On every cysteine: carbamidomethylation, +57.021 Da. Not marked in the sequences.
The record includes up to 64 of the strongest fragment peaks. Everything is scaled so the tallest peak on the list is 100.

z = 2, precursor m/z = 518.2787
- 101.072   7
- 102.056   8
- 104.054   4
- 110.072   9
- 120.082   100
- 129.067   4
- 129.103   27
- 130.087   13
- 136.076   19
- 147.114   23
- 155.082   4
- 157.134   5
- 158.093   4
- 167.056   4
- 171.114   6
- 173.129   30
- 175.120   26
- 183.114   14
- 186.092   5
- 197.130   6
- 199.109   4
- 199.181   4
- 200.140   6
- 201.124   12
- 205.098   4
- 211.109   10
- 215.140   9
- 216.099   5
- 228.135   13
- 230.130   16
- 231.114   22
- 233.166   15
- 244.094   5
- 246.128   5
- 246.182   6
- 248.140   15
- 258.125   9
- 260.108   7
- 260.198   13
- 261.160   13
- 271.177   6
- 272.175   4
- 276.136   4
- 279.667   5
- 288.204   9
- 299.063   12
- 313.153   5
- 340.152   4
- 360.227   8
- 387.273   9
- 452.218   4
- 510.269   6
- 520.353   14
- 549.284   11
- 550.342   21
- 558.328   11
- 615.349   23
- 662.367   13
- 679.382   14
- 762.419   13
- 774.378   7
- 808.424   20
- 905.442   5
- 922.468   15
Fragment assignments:
175.120,y1 +R
288.204,y2 +L
387.273,y3 +V
550.342,y4 +Y
679.382,y5 +E
808.424,y6 +E
922.468,y7 +N
228.135,b2 +LN
158.093,y1-NH3
271.177,y2-NH3
905.442,y7-NH3
211.109,b2-NH3
340.152,b3-NH3
200.140,a2
102.056,imm. E
136.076,imm. Y
Call: LNEEYVLR
Estimated confidence: 99%
PTMs: none | Elemental formula: C46H74N12O15 | Theoretical neutral mass: 1034.5397 Da | Precursor mass error: +3.1 ppm | Backbone bonds with an ion: 7 of 7 | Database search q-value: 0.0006 | Protein match: Acetyl-CoA carboxylase (ACC1, A0A1D8PRR7) | Organism: Candida albicans | Order taken from the database: none
Likely interfering peptide: QFFGPTNVK (2+, m/z 519.28): y1 147.114, y2 246.182, b2 276.136, y3 360.227, y5 558.328, y6 615.349, y7 762.419

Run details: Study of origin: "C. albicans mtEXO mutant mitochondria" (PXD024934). The material is from Candida albicans. Isolated mitochondria; filter-aided sample preparation with trypsin digestion on 30 kDa spin filters; LC-MS/MS on an LTQ Orbitrap Elite. Proteolysis was carried out with trypsin. Fragmentation: HCD; instrument: LTQ Orbitrap Elite.